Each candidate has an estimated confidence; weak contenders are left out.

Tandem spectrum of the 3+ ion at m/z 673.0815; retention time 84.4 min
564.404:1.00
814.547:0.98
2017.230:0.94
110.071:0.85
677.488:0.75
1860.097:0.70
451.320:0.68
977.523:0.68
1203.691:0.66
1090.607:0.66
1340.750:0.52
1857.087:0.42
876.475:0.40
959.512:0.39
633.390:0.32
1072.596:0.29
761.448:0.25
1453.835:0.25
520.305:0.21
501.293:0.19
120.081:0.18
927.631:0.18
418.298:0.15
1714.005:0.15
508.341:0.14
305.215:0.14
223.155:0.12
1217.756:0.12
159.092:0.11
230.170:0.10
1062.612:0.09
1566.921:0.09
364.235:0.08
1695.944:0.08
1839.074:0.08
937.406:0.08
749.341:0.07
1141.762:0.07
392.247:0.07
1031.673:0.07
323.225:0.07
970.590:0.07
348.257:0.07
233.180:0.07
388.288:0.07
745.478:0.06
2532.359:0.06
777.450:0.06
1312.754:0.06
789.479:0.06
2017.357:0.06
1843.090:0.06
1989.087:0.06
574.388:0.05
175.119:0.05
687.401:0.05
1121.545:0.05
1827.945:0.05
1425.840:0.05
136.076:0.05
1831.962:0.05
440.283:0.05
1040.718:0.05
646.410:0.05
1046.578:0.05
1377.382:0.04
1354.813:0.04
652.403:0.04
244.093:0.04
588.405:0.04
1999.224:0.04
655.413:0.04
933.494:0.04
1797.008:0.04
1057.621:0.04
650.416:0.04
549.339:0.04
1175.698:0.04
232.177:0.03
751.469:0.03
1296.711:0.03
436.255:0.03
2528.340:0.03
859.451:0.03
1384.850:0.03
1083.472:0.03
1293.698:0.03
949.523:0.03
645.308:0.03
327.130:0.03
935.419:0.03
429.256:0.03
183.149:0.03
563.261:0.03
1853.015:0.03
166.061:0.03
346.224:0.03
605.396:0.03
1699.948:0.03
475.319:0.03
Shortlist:
  [TMTpro]-SQLQDTLIHLIK[TMTpro], 0.99
PTMs: a TMTpro tag on the N-terminus and a TMTpro tag on K12 | Formula: C79[13C]14H159N19[15N]4O25 | Intensity explained: 68% | Cleavages seen: 11 of 11 | Observed mass: 2016.223 Da | Order taken from the database: none
Peaks accounted for:
ion	m/z
immonium H	110.071
QD internal	244.093
intact tag	305.215
LIH internal	364.235
b1	392.247
y1	451.320
b2	520.305
y2	564.404
a3	605.396
b3	633.390
y3	677.488
b4	761.448
y4	814.547
b5-NH3	859.451
b5	876.475
y5	927.631
a6	949.523
b6-H2O	959.512
b6	977.523
y6	1040.718
a7	1062.612
b7-H2O	1072.596
b7	1090.607
y7	1141.762
a8	1175.698
b8	1203.691
a9	1312.754
b9	1340.750
y9	1384.850
a10	1425.840
b10	1453.835
b11	1566.921
prec	2017.230

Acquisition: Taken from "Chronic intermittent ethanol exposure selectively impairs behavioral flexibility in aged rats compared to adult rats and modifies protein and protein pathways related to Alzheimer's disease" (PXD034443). This sample is of Rattus norvegicus origin. Sample details: material: hippocampus; time: aged (70 weeks old at start); tmt mix: ethanol gavage and water gavage rats; fraction: 15. Proteins were digested with trypsin. The mass spectrometer used for acquisition was Q Exactive HF.